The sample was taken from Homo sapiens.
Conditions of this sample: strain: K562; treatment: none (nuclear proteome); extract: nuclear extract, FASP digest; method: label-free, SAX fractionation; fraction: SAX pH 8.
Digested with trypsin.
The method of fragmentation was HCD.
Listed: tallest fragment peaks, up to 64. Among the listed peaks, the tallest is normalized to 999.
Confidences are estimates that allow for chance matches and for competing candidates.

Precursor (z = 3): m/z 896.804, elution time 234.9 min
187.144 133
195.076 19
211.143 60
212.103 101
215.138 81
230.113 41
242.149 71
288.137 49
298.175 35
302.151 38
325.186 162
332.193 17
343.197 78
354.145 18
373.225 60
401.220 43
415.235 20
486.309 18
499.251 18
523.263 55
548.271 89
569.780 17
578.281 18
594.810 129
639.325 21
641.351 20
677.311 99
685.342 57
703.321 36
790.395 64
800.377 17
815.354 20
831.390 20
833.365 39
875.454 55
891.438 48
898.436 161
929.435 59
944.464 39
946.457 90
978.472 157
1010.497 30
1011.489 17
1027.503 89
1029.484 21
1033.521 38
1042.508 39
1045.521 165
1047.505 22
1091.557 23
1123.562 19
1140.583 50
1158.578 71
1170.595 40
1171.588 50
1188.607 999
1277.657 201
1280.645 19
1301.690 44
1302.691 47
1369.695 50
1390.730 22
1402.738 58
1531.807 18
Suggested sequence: TLQSSNSDLVLQTLPLSTLESENAK
Confidence: 0.99
Modified residues: none
Calculated mass: 2687.3865 Da
Cleavages seen: 15 of 24
From protein: Zinc finger protein 407 (ZNF407, Q9C0G0)
Location: 648-672
Precursor neutral mass: 2687.390 Da
Residues whose order the peaks leave open: T1-L2, S4-D8, L11-Q12, S21-E22, N23-K25
Fragment matches: a2 187.144, internal-LP 211.143, internal-QT-H2O 212.103, b2 215.138, internal-QT 230.113, internal-LQ 242.149, internal-PLS 298.175, b3-H2O 325.186, y3 332.193, b3 343.197, b5-H2O 499.251, y5 548.271, y11(2+) 594.810, internal-PLSTLE 641.351, y6 677.311, y7 790.395, b8-H2O 815.354, b8 833.365, y8 891.438, b9-NH3 929.435, b9 946.457, y9 978.472, b10-H2O 1027.503, b10 1045.521, y10 1091.557, b11-H2O 1140.583, y11-H2O 1170.595, y11-NH3 1171.588, y11 1188.607, y12 1301.690, y12 iso1 1302.691, b13-H2O 1369.695, y13 1402.738